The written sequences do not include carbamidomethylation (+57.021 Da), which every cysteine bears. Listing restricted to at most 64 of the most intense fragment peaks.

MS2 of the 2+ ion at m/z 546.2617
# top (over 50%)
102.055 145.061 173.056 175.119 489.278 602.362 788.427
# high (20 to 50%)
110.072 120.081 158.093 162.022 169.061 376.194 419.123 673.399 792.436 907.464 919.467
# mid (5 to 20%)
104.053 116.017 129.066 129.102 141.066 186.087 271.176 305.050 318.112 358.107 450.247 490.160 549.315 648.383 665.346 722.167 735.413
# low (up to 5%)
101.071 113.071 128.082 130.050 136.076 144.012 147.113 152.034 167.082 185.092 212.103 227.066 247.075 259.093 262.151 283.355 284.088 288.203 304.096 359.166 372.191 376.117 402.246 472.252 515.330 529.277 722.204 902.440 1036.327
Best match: (carb)-EMDALINSR
Confidence: 99%
Explained intensity: 63% | Protein match: Zinc finger protein with KRAB and SCAN domains 2 (ZKSCAN2, Q63HK3) | Position in protein: 578-586 | Organism: Homo sapiens | Observed mass: 1090.509 Da
Peak annotations: 102.055 (E immonium), 104.053 (M immonium), 145.061 (a(1)), 158.093 (y(1)-NH3), 173.056 (b(1)), 175.119 (y(1)), 247.075 (internal-MD), 262.151 (y(2)), 304.096 (b(2)), 318.112 (internal-MDA), 359.166 (y(3)-NH3), 376.194 (y(3)), 419.123 (b(3)), 472.252 (y(4)-NH3), 489.278 (y(4)), 490.160 (b(4)), 602.362 (y(5)), 673.399 (y(6)), 788.427 (y(7)), 902.440 (y(8)-NH3), 919.467 (y(8))

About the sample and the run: The biological source of the sample is Homo sapiens. The proteins had been digested by trypsin. The fragments were produced by HCD.